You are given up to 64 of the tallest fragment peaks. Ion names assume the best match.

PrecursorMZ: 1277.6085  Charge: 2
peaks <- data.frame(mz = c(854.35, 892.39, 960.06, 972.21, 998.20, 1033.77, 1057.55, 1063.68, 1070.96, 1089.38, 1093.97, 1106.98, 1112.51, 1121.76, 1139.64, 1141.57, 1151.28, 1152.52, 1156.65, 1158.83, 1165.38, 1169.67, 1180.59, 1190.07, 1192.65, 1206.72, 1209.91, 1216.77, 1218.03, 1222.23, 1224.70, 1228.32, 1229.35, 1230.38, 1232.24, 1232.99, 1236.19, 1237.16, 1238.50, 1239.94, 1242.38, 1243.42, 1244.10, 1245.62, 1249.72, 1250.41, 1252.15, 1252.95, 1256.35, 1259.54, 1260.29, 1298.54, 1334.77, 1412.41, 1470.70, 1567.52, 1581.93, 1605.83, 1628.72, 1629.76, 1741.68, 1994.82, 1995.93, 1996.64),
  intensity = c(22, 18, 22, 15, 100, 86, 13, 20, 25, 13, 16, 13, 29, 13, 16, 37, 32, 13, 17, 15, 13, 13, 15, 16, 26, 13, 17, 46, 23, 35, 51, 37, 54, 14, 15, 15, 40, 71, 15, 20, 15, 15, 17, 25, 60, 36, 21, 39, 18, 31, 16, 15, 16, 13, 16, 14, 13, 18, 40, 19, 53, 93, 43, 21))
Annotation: 998.20 y18++ | 1994.82 y18 | 1033.77 y19++ | 1741.68 y15 | 1995.93 y18 13C | 1628.72 y14 | 1141.57 y10 | 1629.76 y14 13C | 1256.35 y11 | 1298.54 b14 | 1238.50 y11-H2O
First choice: SGASSVAPGVLC(cam)VLDSYSGEELNSR
Posterior probability: 90%
Modified residues: carbamidomethylation on C12; Calculated mass: 2553.2017 Da; Precursor error: +0.3 ppm; Explained intensity: 30%; Cleavages seen: 6 of 24; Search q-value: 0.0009; Stretches of unproven order: S1-V6, P8-V10, C12-L14, S16-R25

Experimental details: Protease: trypsin. Fragmentation: CID. Fragment tolerance: 0.5 m/z.